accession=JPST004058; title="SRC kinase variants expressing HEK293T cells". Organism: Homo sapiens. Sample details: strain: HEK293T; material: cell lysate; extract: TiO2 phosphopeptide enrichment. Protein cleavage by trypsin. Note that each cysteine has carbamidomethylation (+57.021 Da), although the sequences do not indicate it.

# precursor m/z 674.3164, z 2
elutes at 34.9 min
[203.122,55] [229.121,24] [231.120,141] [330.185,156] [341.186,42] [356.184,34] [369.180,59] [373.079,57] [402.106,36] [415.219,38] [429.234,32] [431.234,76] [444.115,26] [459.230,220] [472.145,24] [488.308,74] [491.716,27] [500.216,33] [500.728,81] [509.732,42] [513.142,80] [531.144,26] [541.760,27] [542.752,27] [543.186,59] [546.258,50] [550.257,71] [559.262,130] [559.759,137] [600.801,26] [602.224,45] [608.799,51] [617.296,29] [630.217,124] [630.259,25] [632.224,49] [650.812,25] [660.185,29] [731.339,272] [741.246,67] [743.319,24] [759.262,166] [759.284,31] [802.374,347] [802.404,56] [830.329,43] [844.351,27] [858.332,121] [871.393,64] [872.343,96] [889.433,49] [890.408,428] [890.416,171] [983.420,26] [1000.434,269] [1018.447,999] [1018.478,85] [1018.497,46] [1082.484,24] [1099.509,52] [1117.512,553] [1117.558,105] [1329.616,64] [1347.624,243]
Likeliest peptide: MVVESAY(ph)EVIK (firm)
Monoisotopic mass: 1346.6193 Da; Mass error: -0.8 ppm; Intensity explained: 65%; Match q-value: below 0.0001; Protein: L-lactate dehydrogenase B chain (LDHB, P07195); Measured neutral mass: 1346.618 Da
Marked peaks:
[203.122,55][a(2)] [229.121,24][?] [231.120,141][b(2)] [330.185,156][b(3)] [341.186,42][?] [356.184,34][?] [369.180,59][?] [373.079,57][int. Y(ph)E] [402.106,36][int. SAY(ph)] [415.219,38][int. VVES] [429.234,32][?] [431.234,76][a(4)] [444.115,26][int. AY(ph)E] [459.230,220][b(4)] [472.145,24][int. Y(ph)EV] [488.308,74][y(4)] [491.716,27][?] [500.216,33][?] [500.728,81][y(8)-18(2+)] [509.732,42][y(8)(2+)] [513.142,80][?] [531.144,26][?] [541.760,27][?] [542.752,27][?] [543.186,59][int. AY(ph)EV] [546.258,50][b(5)] [550.257,71][y(9)-18(2+)] [559.262,130][y(9)(2+)] [559.759,137][y(9)(2+)+i] [600.801,26][?] [602.224,45][?] [608.799,51][y(10)(2+)] [617.296,29][b(6)] [630.217,124][?] [630.259,25][?] [632.224,49][?] [650.812,25][?] [660.185,29][?] [731.339,272][y(5)] [741.246,67][?] [743.319,24][?] [759.262,166][?] [759.284,31][?] [802.374,347][y(6)] [802.404,56][?] [830.329,43][?] [844.351,27][?] [858.332,121][?] [871.393,64][y(7)-18] [872.343,96][?] [889.433,49][?] [890.408,428][?] [890.416,171][?] [983.420,26][?] [1000.434,269][y(8)-18] [1018.447,999][y(8)] [1018.478,85][?] [1018.497,46][?] [1082.484,24][?] [1099.509,52][y(9)-18] [1117.512,553][y(9)] [1117.558,105][?] [1329.616,64][?] [1347.624,243][p]